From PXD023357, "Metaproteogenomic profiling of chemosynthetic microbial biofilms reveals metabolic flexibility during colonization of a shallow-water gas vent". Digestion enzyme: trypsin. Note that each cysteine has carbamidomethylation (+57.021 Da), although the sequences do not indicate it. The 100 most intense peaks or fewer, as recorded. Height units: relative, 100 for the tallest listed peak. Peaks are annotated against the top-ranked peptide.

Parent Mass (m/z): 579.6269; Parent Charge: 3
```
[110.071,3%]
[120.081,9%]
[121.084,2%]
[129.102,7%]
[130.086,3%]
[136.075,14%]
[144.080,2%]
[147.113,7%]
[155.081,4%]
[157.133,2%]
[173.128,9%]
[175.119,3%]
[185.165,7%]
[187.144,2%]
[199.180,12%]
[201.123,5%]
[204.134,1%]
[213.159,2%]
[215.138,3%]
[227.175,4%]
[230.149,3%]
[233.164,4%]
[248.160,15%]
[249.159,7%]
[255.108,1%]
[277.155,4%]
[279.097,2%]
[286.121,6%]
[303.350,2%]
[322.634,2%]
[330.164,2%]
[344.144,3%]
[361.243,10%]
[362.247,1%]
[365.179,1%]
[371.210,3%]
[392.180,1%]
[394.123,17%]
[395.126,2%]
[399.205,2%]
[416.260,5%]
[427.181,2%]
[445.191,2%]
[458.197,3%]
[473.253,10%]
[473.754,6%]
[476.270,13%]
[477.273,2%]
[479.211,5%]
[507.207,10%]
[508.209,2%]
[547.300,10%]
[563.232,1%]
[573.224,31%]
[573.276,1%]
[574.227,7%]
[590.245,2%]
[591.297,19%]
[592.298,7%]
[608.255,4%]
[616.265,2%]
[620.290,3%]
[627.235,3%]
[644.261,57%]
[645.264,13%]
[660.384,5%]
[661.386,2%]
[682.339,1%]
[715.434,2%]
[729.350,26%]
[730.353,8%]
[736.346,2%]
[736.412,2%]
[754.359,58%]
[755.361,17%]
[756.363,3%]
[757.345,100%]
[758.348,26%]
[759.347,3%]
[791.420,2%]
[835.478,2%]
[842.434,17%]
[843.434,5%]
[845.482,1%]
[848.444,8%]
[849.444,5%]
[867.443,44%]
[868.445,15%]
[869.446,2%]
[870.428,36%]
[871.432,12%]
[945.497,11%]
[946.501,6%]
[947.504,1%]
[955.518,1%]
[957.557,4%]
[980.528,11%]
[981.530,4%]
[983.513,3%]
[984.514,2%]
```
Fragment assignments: 147.11 is y1 +K, 248.16 is y2 +T, 361.24 is y3 +L, 476.27 is y4 +D, 591.30 is y5 +D, 754.36 is y6 +Y, 867.44 is y7 +I, 980.53 is y8 +I, 458.20 is b4, 573.22 is b5 +D, 644.26 is b6 +A, 322.63 is b6 2+, 757.35 is b7 +L, 870.43 is b8 +I, 983.51 is b9 +I, 129.10 is y1-H2O, 130.09 is y1-NH3, 230.15 is y2-H2O, 736.35 is y6-H2O, 255.11 is b2-NH3, 627.24 is b6-NH3, 616.27 is a6, 729.35 is a7, 842.43 is a8, 955.52 is a9, 187.14 is internal LT-CO, 199.18 is internal LI-CO, 215.14 is internal LT, 227.18 is internal LI, 249.16 is internal IY-CO, 277.16 is internal IY, 279.10 is internal YD, 330.16 is internal DLT, 344.14 is internal DDL, 392.18 is internal IYD, 394.12 is internal YDD, 445.19 is internal DDLT, 507.21 is internal IYDD, 136.08 is Y immonium, 362.25 is y3 M+1, 395.13 is internal YDD M+1, 477.27 is y4 M+1, 508.21 is internal IYDD M+1, 574.23 is b5 M+1, 592.30 is y5 M+1, 645.26 is b6 M+1, 730.35 is a7 M+1, 755.36 is y6 M+1, 756.36 is y6 M+2, 758.35 is b7 M+1, 759.35 is b7 M+2, 843.43 is a8 M+1, 868.45 is y7 M+1, 869.45 is y7 M+2, 871.43 is b8 M+1, 981.53 is y8 M+1, 984.51 is b9 M+1
Possible peptides: {"DRGEDALIIYDDLTK": "near certain"}
Calculated monoisotopic mass: 1735.8628 Da
Share of listed intensity explained: 81%
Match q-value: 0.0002
Precursor neutral mass: 1735.859 Da
Order not shown by the fragments: D1-E4